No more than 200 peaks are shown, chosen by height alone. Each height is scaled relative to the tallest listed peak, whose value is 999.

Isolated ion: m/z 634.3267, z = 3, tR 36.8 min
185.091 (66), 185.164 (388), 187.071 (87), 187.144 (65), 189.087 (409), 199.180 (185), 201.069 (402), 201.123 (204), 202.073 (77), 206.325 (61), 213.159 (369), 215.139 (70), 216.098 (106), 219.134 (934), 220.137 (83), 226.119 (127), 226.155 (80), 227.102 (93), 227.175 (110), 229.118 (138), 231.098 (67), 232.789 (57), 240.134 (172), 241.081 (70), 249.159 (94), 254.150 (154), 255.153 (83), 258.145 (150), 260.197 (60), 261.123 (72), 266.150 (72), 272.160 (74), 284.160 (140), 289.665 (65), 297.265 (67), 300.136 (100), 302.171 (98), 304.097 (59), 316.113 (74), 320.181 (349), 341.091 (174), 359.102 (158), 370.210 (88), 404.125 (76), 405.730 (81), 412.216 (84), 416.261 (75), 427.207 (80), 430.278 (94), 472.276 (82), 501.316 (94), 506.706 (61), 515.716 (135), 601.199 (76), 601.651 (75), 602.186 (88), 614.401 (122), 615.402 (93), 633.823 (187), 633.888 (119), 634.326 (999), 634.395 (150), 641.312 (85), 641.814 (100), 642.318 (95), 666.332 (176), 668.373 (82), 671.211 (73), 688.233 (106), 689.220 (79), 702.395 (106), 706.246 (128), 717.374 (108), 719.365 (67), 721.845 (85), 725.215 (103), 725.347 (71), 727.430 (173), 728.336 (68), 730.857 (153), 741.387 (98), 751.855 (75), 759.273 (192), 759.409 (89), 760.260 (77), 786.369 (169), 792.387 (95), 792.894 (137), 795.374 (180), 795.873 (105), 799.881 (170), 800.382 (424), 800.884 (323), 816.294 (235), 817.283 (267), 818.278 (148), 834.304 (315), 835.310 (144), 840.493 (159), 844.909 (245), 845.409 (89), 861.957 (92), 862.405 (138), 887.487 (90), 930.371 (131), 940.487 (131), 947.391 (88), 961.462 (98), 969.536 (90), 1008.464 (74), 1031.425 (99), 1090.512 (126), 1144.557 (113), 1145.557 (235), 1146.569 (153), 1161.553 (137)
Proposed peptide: VLVEEGLAEVHQYSAEK (99%)
PTMs: none | Chemical formula: C84H133N21O29 | Theoretical neutral mass: 1899.9578 Da | Share of listed intensity explained: 21% | Precursor neutral mass: 1899.958 Da
Fragment ions:
mz,ion
185.164,a2
213.159,b2
258.145,y2-18
634.326,precursor^3
666.332,y12^2
721.845,y13-18^2
725.347,y6
730.857,y13^2
786.369,y14-18^2
795.374,y14^2
795.873,y14^2 iso1
844.909,y15^2
845.409,y15^2 iso1
862.405,y7
1090.512,y9
1161.553,y10

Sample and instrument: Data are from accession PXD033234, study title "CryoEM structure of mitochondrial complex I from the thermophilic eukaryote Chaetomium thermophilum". The sample was sourced from Thermochaetoides thermophila. The sample: material: purified mitochondrial complex I. The digestion used trypsin. The instrument was Orbitrap Fusion Lumos, and the fragmentation method was HCD.